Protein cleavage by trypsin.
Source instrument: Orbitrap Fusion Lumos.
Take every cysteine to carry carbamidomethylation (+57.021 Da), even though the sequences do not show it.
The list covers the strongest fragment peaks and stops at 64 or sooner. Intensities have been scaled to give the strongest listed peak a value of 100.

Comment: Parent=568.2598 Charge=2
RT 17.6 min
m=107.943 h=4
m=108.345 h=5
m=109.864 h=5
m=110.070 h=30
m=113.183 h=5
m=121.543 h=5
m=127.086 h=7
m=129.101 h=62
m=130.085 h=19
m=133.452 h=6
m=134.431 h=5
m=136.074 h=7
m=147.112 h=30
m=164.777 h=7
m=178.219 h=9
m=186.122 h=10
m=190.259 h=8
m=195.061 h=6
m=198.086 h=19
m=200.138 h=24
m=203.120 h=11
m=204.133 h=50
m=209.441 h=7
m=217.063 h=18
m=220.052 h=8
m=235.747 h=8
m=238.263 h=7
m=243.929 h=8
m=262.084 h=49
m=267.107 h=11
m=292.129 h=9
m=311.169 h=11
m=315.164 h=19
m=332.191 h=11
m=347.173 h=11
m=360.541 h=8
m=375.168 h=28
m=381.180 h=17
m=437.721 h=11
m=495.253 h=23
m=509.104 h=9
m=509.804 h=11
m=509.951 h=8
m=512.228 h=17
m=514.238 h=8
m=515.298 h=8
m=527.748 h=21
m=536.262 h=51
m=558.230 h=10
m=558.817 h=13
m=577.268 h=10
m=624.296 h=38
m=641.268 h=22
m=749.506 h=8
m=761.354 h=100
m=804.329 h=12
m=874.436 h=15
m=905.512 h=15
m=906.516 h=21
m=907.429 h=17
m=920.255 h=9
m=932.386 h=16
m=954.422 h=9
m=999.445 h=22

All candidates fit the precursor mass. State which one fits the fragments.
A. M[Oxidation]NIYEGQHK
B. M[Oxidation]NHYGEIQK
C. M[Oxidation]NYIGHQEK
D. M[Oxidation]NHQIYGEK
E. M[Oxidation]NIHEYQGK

E
Matching b and y ions: 7 for A, 4 for B, 4 for C, 4 for D and 15 for E.

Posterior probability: 99%
Explained peaks: 147.112 y1; 204.133 y2; 332.191 y3; 495.253 y4; 624.296 y5; 761.354 y6; 381.180 y6++; 874.436 y7; 437.721 y7++; 262.084 b2; 375.168 b3; 512.228 b4; 641.268 b5; 804.329 b6; 932.386 b7; 129.101 y1-H2O; 130.085 y1-NH3; 186.122 y2-H2O; 315.164 y3-NH3; 198.086 b2-CH4SO; 311.169 b3-CH4SO; 577.268 b5-CH4SO; 347.173 a3; 536.262 precursor-CH4SO++; 267.107 internal HE; 292.129 internal YQ; 558.230 internal HEYQ; 110.070 Imm-H; 136.074 Imm-Y